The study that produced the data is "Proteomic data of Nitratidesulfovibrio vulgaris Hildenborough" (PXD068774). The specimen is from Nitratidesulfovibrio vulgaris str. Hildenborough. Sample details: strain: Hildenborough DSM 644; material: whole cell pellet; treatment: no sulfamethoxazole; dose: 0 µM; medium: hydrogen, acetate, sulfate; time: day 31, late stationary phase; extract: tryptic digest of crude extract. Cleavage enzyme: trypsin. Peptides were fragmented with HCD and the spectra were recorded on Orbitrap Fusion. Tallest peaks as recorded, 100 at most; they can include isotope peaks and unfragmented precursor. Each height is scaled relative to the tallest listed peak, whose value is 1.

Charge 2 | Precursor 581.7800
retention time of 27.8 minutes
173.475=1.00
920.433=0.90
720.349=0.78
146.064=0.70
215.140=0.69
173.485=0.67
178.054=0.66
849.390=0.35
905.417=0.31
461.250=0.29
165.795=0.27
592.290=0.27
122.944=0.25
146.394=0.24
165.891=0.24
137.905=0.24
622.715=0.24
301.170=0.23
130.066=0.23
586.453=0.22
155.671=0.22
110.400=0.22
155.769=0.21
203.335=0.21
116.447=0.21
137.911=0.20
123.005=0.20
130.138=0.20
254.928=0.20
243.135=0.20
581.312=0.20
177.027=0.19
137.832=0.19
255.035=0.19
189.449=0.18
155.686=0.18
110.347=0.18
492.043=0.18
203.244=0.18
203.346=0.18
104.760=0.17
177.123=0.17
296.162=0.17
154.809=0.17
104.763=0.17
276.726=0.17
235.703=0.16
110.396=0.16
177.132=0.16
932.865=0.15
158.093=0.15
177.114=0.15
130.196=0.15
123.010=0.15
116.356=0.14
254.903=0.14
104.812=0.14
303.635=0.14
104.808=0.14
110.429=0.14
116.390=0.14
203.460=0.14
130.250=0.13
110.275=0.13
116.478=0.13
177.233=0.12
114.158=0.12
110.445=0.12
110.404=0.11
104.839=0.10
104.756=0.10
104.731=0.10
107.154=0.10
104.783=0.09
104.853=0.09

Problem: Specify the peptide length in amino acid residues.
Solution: 10 amino acid residues.

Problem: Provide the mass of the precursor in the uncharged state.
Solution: Applying (m/z − 1.00728) × 2 yields 1161.545 Da.

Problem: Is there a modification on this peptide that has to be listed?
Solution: Nope.

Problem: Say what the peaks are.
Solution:
ion	m/z
y4	461.250
y5	592.290
y6	720.349
y7	849.390
y8	920.433
b2	243.135
y1-NH3	158.093
b3-H2O	296.162
a2	215.140

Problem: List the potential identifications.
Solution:
1. ELAEQMTQGR, 99%

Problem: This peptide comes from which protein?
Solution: Multiphosphoryl transfer protein, putative (DVU_0981, Q72DE8), residues 19 to 28.

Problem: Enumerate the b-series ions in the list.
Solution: b2.

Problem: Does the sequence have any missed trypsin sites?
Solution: None.

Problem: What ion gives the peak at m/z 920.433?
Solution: The annotation at m/z 920.433 is y8, which stands for the last 8 residues (AEQMTQGR), charge 1+.